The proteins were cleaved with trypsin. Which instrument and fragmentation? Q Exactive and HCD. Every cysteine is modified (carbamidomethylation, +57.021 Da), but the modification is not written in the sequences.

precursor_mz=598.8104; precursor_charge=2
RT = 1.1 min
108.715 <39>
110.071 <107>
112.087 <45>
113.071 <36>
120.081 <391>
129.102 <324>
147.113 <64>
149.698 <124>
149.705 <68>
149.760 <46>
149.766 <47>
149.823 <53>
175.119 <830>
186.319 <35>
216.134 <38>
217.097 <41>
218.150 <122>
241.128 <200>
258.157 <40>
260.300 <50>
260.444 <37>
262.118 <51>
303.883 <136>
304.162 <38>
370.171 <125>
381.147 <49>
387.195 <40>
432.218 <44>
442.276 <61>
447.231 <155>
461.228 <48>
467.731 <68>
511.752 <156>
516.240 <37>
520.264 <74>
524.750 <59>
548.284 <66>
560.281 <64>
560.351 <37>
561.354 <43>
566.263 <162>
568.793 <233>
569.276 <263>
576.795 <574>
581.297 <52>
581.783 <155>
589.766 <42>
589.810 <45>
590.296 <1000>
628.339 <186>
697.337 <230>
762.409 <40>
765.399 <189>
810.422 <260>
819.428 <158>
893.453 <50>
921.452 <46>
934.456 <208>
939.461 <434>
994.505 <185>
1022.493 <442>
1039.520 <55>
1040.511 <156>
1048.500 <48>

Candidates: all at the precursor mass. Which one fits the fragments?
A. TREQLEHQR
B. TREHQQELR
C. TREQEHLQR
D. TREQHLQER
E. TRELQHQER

Best fit: E

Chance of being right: 99%
Labelled peaks:
110.071	H immonium
112.087	R-17 immonium
175.119	y1
241.128	b2-17
258.157	b2
304.162	y2
370.171	b3-17
387.195	b3
432.218	y3
447.231	b7^2
461.228	y7-18^2
511.752	b8^2
548.284	y8^2
569.276	y4
589.810	precursor-18^2
590.296	precursor-17^2
628.339	b5
697.337	y5
765.399	b6
810.422	y6
893.453	b7
921.452	y7-18
939.461	y7
994.505	a8
1022.493	b8